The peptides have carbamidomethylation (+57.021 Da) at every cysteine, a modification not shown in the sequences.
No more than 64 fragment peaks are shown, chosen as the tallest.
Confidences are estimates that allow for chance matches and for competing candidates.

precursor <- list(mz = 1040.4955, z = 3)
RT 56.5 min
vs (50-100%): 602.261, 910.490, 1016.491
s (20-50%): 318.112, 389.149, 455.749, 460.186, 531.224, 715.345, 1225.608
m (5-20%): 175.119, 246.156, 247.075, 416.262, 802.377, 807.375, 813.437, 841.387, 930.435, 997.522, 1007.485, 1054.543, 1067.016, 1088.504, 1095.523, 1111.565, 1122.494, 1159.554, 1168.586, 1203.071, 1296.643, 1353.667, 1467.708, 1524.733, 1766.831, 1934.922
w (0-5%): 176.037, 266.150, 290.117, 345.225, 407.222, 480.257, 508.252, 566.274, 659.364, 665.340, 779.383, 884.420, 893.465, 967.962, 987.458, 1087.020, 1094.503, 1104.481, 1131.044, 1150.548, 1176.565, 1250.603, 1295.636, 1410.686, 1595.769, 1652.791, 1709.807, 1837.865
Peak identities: 175.119 = y1 +R; 246.156 = y2 +A; 345.225 = y3 +V; 416.262 = y4 +A; 659.364 = y6 +GW; 813.437 = y8 +PG; 407.222 = y8(2+); 910.490 = y9 +P; 455.749 = y9(2+); 997.522 = y10 +S; 1054.543 = y11 +G; 1111.565 = y12 +G; 1168.586 = y13 +G; 1225.608 = y14 +G; 1296.643 = y15 +A; 1837.865 = y24; 1934.922 = y25 +P; 967.962 = y25(2+); 1016.491 = y26(2+) +P; 1067.016 = y27(2+) +T; 1095.523 = y28(2+) +G; 1131.044 = y29(2+) +A; 1159.554 = y30(2+) +G; 1203.071 = y31(2+) +S; 176.037 = b1 +[Formyl]-M[Oxidation]; 247.075 = b2 +A; 318.112 = b3 +A; 389.149 = b4 +A; 460.186 = b5 +A; 531.224 = b6 +A; 602.261 = b7 +A; 715.345 = b8 +L; 802.377 = b9 +S; 930.435 = b11 +GA; 987.458 = b12 +G; 1088.504 = b13 +T; 893.465 = y9-NH3; 1007.485 = y26-H2O(2+); 1087.020 = y28-NH3(2+); 1150.548 = y30-H2O(2+); 1250.603 = y32-H2O(2+); 841.387 = b10-H2O; 290.117 = a3; 266.150 = internal-PPA; 566.274 = internal-PPGGWA
Proposed peptides:
- [Formyl]-M[Oxidation]AAAAAALSGAGTPPAGGGAGGGGAGGGGSPPGGWAVAR	90%
Modifications: formylation on the N-terminus and oxidation on M1
Molecular formula: C130H203N43O45S
Calculated mass: 3118.4639 Da
Precursor error: +0.2 ppm
Intensity explained: 89%
From protein: Forkhead box protein K2 (FOXK2, Q01167)
Species: Homo sapiens

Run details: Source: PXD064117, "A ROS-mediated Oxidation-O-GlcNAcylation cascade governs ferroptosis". The biological source of the sample is Homo sapiens. Conditions of this sample: material: immunoprecipitated FOXK2 protein; extract: FOXK2 immunoprecipitation, S-Trap digest. The sample was digested using trypsin. The spectra come from Orbitrap Fusion Lumos, and fragmentation was by HCD.